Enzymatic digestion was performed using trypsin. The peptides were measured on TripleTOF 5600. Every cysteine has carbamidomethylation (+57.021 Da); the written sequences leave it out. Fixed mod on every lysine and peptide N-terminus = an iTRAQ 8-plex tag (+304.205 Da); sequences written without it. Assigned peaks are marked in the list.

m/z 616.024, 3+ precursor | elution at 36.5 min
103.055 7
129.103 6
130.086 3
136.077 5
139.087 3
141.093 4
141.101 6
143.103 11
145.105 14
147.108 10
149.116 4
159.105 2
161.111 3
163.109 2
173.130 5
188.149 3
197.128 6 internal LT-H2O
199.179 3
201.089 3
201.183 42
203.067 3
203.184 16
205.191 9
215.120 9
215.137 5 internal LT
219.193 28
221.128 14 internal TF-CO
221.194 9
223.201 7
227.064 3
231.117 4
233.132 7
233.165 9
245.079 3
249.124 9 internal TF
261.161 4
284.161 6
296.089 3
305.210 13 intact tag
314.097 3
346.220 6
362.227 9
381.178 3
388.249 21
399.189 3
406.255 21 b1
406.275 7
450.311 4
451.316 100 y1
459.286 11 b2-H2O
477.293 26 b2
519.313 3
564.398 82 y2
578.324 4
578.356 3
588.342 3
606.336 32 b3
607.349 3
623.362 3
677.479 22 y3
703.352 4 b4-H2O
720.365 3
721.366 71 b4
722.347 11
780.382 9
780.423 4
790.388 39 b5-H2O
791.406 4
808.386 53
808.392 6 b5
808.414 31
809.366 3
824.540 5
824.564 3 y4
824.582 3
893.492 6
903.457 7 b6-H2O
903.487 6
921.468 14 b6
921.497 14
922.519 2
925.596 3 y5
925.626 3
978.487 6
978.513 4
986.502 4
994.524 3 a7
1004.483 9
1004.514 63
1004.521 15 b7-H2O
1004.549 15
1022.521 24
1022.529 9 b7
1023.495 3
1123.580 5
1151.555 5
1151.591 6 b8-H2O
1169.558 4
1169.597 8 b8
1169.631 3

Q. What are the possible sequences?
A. TAEDSLTFLLK
Probability correct: 0.99
Alternatives: -

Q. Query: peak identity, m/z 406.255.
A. The peak at m/z 406.255 is b1: the first residue (T), charge 1+.

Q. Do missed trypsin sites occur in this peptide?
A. Missed cleavages: none.

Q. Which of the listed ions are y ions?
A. y1, y2, y3, y4 and y5.

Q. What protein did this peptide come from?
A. Carboxypeptidase (Ahy_A01g001402, A0A445EN51), residues 154 to 164 (shared; other genes: 1).